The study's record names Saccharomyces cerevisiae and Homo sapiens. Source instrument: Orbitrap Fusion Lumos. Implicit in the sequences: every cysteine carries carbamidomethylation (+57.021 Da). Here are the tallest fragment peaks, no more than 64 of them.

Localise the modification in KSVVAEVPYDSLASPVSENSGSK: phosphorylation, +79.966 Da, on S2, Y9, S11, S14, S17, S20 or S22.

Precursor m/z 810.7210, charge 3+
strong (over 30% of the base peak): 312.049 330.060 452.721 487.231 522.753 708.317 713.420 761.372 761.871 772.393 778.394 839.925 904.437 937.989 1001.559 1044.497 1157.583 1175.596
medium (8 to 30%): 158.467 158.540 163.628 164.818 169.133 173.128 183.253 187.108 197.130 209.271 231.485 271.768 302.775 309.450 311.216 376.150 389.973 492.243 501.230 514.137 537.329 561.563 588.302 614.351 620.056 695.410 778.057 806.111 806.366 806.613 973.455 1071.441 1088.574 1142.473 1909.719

The site of modification is S14; the peptide is KSVVAEVPYDSLAS[Phospho]PVSENSGSK. The ion evidence from y10 at 1071.441 and y11 at 1142.473 matches a modified S14 and not a modification on S11. The ion evidence from y9^2 at 452.721, y7 at 708.317 and y9 at 904.437 matches a modified S14 and not a modification on S17. Modification at S14 explains y10 at 1071.441, b10 at 1088.574 and y11 at 1142.473; modification at Y9 does not.

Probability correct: 99%
Interpreted peaks:
ion	m/z
y11-H3PO4	1044.497
b7	713.420
y7	708.317
y9	904.437
b11-H2O	1157.583
y11-H3PO4^2	522.753
p-H3PO4^3 isotope	778.394
b11	1175.596
y9^2	452.721
y10-H3PO4^2	487.231
y10	1071.441
y11	1142.473
p-H3PO4^3	778.057
b11^2	588.302
internal-PYD	376.150
b10	1088.574
y5	492.243
internal-SV	187.108
b6	614.351
b7-H2O	695.410
internal-VP-CO	169.133
internal-VP	197.130